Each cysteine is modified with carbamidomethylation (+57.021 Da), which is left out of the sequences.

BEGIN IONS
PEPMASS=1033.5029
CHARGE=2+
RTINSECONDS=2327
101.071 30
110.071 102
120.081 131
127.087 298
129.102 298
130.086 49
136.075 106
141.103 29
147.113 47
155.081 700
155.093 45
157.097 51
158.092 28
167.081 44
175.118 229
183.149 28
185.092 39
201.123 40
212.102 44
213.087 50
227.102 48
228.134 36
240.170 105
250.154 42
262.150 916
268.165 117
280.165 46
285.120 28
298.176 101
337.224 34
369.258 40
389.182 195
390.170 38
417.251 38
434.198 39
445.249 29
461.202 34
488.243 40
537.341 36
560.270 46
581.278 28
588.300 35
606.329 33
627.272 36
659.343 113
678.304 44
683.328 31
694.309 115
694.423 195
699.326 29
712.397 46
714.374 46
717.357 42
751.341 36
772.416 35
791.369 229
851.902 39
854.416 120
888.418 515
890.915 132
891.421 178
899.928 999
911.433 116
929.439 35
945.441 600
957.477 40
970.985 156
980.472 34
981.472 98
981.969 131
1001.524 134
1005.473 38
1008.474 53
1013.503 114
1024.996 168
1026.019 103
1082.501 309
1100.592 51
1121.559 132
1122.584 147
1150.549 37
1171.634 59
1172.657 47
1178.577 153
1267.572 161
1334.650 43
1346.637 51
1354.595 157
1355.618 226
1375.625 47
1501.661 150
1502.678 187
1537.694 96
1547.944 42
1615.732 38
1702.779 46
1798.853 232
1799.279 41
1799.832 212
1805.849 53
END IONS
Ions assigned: 101.07 is Q immonium, 110.07 is H immonium, 120.08 is F immonium, 127.09 is a2+, 136.08 is Y immonium, 155.08 is b2+, 157.10 is int(PS-CO), 158.09 is y1-NH3+, 167.08 is int(PS-H2O), 175.12 is y1+, 185.09 is int(PS), 201.12 is int(SL), 240.17 is a3+, 250.15 is b3-H2O+, 262.15 is y2+, 268.17 is b3+, 280.17 is int(IPS-H2O), 298.18 is int(IPS), 434.20 is y4+, 581.28 is b12-NH3++, 627.27 is int(PPPYGD), 694.31 is y6+, 712.40 is b7+, 751.34 is y14++, 791.37 is y7+, 888.42 is y8+, 890.92 is y17-H2O++, 891.42 is y17-NH3++, 899.93 is y17++, 945.44 is y9+, 1025.00 is p-NH3++, 1082.50 is y10+, 1121.56 is b11+, 1178.58 is b12+, 1267.57 is y12+, 1354.60 is y13+, 1501.66 is y14+, 1798.85 is y17+
Top candidate: GPIPSLFSGQHGPPPYGDSR
Confidence: near certain
Chemical formula: C93H136N26O28
Backbone bonds with an ion: 13 of 19
From protein: Death-inducer obliterator 1 (DIDO1, Q9BTC0)
Residues: 1805-1824

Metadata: Organism(s): Homo sapiens. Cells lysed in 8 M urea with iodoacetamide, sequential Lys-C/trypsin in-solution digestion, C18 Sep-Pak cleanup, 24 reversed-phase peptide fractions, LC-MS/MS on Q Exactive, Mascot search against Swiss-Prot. Recorded for this sample: run type: fraction series; strain: MHCC97H; material: cells; health: hepatocellular carcinoma; method: Q Exactive, data-dependent LC-MS/MS. Fragmentation type: HCD.